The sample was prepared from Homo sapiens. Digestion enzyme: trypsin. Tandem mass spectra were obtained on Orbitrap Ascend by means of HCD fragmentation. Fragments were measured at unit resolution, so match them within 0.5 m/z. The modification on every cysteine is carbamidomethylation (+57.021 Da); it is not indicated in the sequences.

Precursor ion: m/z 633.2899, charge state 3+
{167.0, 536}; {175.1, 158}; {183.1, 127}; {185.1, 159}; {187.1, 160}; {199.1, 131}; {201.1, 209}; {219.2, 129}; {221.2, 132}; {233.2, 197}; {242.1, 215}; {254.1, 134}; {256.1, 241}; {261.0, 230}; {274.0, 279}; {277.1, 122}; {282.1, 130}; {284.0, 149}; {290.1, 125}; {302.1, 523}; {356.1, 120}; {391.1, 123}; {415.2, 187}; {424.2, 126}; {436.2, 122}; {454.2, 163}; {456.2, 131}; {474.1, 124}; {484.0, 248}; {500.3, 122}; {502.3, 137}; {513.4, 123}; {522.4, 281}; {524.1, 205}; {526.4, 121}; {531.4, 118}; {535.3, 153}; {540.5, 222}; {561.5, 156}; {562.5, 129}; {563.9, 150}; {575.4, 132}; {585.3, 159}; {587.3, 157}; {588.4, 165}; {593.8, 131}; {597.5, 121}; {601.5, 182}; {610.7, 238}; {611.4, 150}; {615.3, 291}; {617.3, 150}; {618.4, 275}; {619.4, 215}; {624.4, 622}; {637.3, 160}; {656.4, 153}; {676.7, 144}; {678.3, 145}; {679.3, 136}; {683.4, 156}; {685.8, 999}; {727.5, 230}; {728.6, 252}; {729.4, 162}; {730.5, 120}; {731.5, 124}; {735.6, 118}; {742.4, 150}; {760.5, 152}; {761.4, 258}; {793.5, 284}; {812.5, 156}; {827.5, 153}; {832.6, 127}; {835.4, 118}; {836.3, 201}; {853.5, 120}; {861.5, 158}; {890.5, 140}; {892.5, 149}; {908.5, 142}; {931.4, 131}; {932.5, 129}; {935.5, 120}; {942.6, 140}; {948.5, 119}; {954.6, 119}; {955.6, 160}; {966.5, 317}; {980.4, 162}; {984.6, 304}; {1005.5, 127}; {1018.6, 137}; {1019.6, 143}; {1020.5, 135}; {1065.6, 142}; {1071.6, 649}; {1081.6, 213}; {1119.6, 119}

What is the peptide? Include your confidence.
DWILPSDYDHAEAEAR(+10)
Reliability: near certain, 99%

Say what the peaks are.
167.0 y_1-H2O; 185.1 y_1; 256.1 y_2; 302.1 b_2; 415.2 b_3; 456.2 y_4; 585.3 y_5; 593.8 y_10++; 637.3 y_11++; 656.4 y_6; 685.8 y_12++; 742.4 y_13++; 793.5 y_7; 827.5 b_7; 908.5 y_8; 1071.6 y_9